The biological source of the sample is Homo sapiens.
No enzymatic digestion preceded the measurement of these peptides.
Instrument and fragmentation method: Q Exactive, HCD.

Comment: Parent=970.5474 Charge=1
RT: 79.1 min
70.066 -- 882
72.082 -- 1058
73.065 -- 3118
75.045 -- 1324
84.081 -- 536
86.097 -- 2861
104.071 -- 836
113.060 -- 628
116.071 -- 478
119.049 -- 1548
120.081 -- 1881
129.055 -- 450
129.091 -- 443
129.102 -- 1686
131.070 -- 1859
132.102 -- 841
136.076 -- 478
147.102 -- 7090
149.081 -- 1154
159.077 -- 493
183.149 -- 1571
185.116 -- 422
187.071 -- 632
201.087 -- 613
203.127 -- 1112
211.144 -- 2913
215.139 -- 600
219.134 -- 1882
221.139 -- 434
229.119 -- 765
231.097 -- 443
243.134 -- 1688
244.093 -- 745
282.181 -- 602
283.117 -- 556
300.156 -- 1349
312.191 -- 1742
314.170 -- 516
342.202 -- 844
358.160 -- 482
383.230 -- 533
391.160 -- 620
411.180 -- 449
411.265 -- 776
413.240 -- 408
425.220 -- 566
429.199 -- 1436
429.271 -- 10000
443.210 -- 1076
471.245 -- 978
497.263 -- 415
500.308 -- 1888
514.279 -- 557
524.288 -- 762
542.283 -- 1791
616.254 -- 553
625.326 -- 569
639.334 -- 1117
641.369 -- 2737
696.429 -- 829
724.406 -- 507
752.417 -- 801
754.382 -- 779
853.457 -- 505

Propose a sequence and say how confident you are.
IEVEAPITV 99%

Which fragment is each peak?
[(70.07, "imm. P"), (72.08, "imm. V"), (86.10, "imm. L/I"), (215.14, "a2"), (219.13, "y2"), (243.13, "b2"), (282.18, "API internal"), (300.16, "VEA internal"), (312.19, "PIT internal"), (342.20, "b3"), (358.16, "EVE internal"), (383.23, "APIT internal"), (429.20, "EVEA internal"), (429.27, "y4"), (471.25, "b4"), (500.31, "y5"), (542.28, "b5"), (639.33, "b6"), (752.42, "b7")]